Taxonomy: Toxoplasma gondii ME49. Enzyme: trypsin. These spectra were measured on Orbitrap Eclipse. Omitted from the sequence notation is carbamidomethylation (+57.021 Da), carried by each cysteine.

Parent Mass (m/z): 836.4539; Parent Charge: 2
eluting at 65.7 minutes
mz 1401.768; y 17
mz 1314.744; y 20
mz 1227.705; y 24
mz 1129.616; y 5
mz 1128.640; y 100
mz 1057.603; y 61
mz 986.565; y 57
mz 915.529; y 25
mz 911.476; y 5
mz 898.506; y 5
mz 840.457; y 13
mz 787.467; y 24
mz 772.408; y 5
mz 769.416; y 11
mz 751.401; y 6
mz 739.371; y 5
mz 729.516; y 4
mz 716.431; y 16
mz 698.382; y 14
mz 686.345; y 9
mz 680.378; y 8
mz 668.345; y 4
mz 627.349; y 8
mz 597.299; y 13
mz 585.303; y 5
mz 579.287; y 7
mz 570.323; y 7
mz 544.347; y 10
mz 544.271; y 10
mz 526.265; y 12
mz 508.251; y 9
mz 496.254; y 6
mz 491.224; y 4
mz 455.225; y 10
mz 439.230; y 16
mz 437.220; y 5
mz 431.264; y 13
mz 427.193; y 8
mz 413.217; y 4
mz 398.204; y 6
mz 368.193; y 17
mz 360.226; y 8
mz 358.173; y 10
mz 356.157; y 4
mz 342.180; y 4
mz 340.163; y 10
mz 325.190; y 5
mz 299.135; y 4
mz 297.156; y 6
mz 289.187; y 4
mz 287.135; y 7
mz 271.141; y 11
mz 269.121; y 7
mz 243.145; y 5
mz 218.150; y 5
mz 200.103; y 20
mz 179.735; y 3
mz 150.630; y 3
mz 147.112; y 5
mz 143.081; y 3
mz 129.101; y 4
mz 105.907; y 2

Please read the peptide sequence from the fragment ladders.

The precursor, m/z 836.4539 with charge state 2+, has neutral mass 1670.893 Da.

y ladder (C-terminus first), start = water + proton (19.018):
y1 147.112: +128.094 = K
y2 218.150: +71.038 = A
y3 289.187: +71.037 = A
y4 360.226: +71.039 = A
y5 431.264: +71.038 = A
y6 544.347: +113.083 = L/I
y8 716.431: +172.084 = possibly A + T (order not shown)
y9 787.467: +71.036 = A
y10 915.529: +128.062 = Q
y11 986.565: +71.036 = A
y12 1057.603: +71.038 = A
y13 1128.640: +71.037 = A
y14 1227.705: +99.065 = V
y15 1314.744: +87.039 = S
y16 1401.768: +87.024 = S
Last y ion to MH+: 270.13 = possibly N + R (order not shown)

b ions: N-terminus first, starting mass one proton (1.007):
b? 200.103: +199.096 = possibly A + Q (order not shown)
b? 271.141: +71.038 = A
b? 358.173: +87.032 = S
b? 544.271: +186.098 = possibly W, or S + V (order not shown)
b? 686.345: +142.074 = a gap consistent with A + A

Together the steps give (199.096 Da)ASSVAAAQA(172.084 Da)LAAAAK, with each open stretch written as its mass. Each L may be isoleucine.

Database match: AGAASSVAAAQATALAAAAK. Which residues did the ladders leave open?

AGA weighs 199.096, for the gap of 199.096.
TA weighs 172.085, for the gap of 172.084.
The whole peptide comes to 1670.895 Da, against 1670.893 measured.

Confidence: 99%
What each peak is:
y1-H2O	129.101
internal AA	143.081
y1	147.112
b3	200.103
y2	218.150
a4	243.145
b4	271.141
internal GAAS	287.135
y3	289.187
b5-H2O	340.163
internal AAAQ	342.180
b5	358.173
y4	360.226
b6-H2O	427.193
y5	431.264
b7-H2O	526.265
b7	544.271
y6	544.347
b8-H2O	597.299
b9	686.345
y8	716.431
b10-H2O	739.371
y9	787.467
y10-NH3	898.506
y10	915.529
y11	986.565
y12	1057.603
y13	1128.640
y14	1227.705
y15	1314.744
y16	1401.768